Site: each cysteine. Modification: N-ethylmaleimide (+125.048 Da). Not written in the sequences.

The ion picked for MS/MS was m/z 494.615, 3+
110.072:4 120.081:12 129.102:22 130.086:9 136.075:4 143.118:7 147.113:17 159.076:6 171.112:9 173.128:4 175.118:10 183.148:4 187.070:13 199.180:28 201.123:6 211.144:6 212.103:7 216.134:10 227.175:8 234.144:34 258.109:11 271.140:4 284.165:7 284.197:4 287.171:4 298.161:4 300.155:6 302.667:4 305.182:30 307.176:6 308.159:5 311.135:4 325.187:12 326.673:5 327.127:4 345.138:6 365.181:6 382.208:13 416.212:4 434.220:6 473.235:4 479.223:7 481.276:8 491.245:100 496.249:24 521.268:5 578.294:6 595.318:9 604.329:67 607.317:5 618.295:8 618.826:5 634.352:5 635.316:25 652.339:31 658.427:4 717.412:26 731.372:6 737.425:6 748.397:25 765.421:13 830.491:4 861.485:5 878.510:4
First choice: NPLGNVGLLIGEASK - 0.99
Mods: none | Formula: C65H112N18O21 | Monoisotopic mass: 1480.8249 Da | Matched intensity: 87% | Protein match: Very long-chain specific acyl-CoA dehydrogenase, mitochondrial (Acadvl, P45953) | Location: 493-507 | Stretches of unproven order: N1-P2
Ions assigned: 147.113 (y1); 234.144 (y2); 305.182 (y3); 434.220 (y4); 491.245 (y5); 604.329 (y6); 302.667 (y6++); 717.412 (y7); 830.491 (y8); 212.103 (b2); 325.187 (b3); 382.208 (b4); 496.249 (b5); 595.318 (b6); 652.339 (b7); 765.421 (b8); 878.510 (b9); 129.102 (y1-H2O); 130.086 (y1-NH3); 216.134 (y2-H2O); 287.171 (y3-H2O); 416.212 (y4-H2O); 473.235 (y5-H2O); 307.176 (b3-H2O); 308.159 (b3-NH3); 365.181 (b4-NH3); 479.223 (b5-NH3); 578.294 (b6-NH3); 635.316 (b7-NH3); 748.397 (b8-NH3); 861.485 (b9-NH3); 737.425 (a8); 143.118 (internal-LG-CO); 159.076 (internal-AS); 171.112 (internal-LG); 183.148 (internal-PL-CO); 187.070 (internal-GE); 199.180 (internal-LL-CO); 211.144 (internal-PL); 227.175 (internal-LL); 258.109 (internal-GEA); 271.140 (internal-GNV); 284.197 (internal-GLL); 300.155 (internal-IGE); 345.138 (internal-GEAS); 481.276 (internal-PLGNV)

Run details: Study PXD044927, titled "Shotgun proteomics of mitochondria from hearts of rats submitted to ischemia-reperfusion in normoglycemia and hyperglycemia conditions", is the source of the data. In terms of species, the sample is from Rattus norvegicus. Recorded for this sample: material: cardiac mitochondria; treatment: ex vivo ischemia-reperfusion; medium: hyperglycemic Krebs-Henseleit buffer. Protease for the digest: trypsin. The data come from Q Exactive HF.